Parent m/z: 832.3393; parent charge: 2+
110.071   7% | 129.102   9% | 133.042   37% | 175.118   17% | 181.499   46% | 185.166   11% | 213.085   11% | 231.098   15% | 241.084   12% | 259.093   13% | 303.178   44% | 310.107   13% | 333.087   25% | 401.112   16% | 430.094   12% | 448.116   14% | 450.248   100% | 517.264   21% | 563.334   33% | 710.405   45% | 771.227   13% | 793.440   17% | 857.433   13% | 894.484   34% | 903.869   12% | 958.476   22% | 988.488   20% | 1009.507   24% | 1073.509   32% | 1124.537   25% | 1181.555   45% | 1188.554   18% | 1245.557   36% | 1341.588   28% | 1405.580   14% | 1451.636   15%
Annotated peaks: 175.118 [y1 +R], 303.178 [y3 +GA], 450.248 [y4 +F], 563.334 [y5 +I], 710.405 [y6 +F], 857.433 [y7 +M[Oxidation]], 958.476 [y8 +T], 1073.509 [y9 +D], 1188.554 [y10 +D], 1245.557 [y11 +G], 1405.580 [y12 +C[Carbamidomethyl]], 259.093 [b2 +EE], 793.440 [y7-CH4SO], 894.484 [y8-CH4SO], 1009.507 [y9-CH4SO], 1124.537 [y10-CH4SO], 1181.555 [y11-CH4SO], 1341.588 [y12-CH4SO], 241.084 [b2-H2O], 401.112 [b3-H2O], 231.098 [a2], 333.087 [internal C[Carbamidomethyl]GD], 448.116 [internal C[Carbamidomethyl]GDD], 133.042 [C(cam) immonium]
Leading candidate: EEC[Carbamidomethyl]GDDTM[Oxidation]FIFGAR
Match probability: 99%
Alternative assignments: none
PTMs: carbamidomethylation on C3 and oxidation on M8 | Elemental formula: C69H102N18O26S2 | Precursor mass error: -0.8 ppm | Share of listed intensity explained: 78% | Bond coverage: 11 of 13 | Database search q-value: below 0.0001 | Source protein: Alpha-1,4 glucan phosphorylase (TGME49_310670, S8EYF4) | Position in protein: 753-766 | Taxon: Toxoplasma gondii | Order not shown by the fragments: G12-A13

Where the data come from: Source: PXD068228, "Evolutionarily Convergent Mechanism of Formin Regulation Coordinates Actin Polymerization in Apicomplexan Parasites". The sample under study is from Toxoplasma gondii ME49. Experimental condition: strain: ME49; extract: in-gel tryptic digest. Enzyme used for proteolysis: trypsin. The measurements were made on Orbitrap Eclipse.